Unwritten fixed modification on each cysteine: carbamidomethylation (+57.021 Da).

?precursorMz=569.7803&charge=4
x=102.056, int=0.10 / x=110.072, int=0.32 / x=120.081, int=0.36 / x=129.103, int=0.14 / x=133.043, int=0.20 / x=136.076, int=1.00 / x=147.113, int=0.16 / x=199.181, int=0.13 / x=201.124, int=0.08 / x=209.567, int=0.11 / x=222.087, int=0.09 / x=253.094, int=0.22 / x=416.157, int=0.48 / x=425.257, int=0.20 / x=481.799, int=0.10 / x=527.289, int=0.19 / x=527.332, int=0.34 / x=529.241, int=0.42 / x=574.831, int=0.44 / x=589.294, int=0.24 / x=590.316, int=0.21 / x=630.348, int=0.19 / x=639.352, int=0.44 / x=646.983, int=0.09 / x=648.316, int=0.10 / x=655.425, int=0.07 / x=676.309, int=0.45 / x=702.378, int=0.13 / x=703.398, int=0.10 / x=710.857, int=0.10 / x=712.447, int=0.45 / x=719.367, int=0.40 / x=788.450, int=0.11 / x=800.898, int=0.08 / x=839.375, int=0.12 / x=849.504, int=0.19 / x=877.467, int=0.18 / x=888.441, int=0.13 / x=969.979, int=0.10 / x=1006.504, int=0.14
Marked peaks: {"y5+": 527.332, "y6+ +K": 655.425, "y7+ +G": 712.447, "y8+ +H": 849.504, "y8++": 425.257, "y9++ +L": 481.799, "y11++ +GE": 574.831, "y12++ +E": 639.352, "y13++ +C": 719.367, "y14++ +Y": 800.898, "b2+ +DH": 253.094, "b3+ +Y": 416.157, "b4+ +I": 529.241, "b5+ +F": 676.309, "b6+ +Y": 839.375, "y12-H2O++": 630.348, "y13-NH3++": 710.857, "a5+": 648.316, "E immonium": 102.056, "H immonium": 110.072, "F immonium": 120.081, "C(cam) immonium": 133.043, "Y immonium": 136.076}
Candidate: DHYIFYCEGELHGKPVRGV (99%)
Modified residues: only the fixed ones; Calculated mass: 2275.0844 Da; Precursor mass error: +3.4 ppm; Backbone bonds with an ion: 12 of 18; Species: Homo sapiens; Precursor neutral mass: 2275.092 Da; Residues whose order the peaks leave open: D1-H2, G9-E10, P15-V19

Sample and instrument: Organism(s): Homo sapiens. Recorded for this sample: material: stimulated saliva; extract: LysC and trypsin digest; method: nano-LC C18 reversed phase, Q Exactive HF, top12 DDA HCD. Precursor fragmentation: HCD.